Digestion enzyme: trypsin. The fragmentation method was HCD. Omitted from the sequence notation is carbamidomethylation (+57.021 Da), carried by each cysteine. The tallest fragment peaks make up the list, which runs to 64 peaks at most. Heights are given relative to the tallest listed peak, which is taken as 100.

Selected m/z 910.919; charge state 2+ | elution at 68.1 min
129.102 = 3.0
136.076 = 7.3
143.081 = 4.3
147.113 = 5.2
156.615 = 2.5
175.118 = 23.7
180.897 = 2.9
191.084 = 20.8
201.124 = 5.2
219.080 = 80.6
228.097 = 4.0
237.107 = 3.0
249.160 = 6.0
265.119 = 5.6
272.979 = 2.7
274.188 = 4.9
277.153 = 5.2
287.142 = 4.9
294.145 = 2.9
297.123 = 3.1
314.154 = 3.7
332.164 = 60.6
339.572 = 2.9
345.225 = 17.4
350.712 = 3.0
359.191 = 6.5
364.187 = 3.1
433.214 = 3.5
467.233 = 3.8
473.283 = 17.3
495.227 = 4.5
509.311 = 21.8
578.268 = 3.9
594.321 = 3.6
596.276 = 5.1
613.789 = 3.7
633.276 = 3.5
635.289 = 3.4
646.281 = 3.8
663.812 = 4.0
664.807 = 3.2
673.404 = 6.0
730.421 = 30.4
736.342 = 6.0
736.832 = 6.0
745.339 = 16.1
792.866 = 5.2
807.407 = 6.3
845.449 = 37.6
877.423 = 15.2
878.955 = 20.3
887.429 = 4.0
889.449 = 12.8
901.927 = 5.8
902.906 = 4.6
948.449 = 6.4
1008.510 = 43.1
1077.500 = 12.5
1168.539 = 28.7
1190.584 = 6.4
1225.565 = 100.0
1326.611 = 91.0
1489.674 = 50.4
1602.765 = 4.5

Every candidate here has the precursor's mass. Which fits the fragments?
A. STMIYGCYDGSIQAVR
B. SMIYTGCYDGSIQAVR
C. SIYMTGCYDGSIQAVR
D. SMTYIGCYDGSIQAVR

B = SMIYTGCYDGSIQAVR.

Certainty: almost certain, 99%
Peak identities:
* 175.118 = y1
* 274.188 = y2
* 345.225 = y3
* 473.283 = y4
* 673.404 = y6
* 730.421 = y7
* 845.449 = y8
* 1008.510 = y9
* 1168.539 = y10
* 1225.565 = y11
* 1326.611 = y12
* 663.812 = y12(2+)
* 1489.674 = y13
* 745.339 = y13(2+)
* 1602.765 = y14
* 219.080 = b2
* 332.164 = b3
* 495.227 = b4
* 596.276 = b5
* 736.342 = y13-18(2+)
* 736.832 = y13-17(2+)
* 314.154 = b3-18
* 578.268 = b5-18
* 635.289 = b6-18
* 191.084 = a2
* 467.233 = a4
* 201.124 = int(SI)
* 249.160 = int(IY-28)
* 265.119 = int(YT)
* 277.153 = int(IY)
* 136.076 = imm(Y)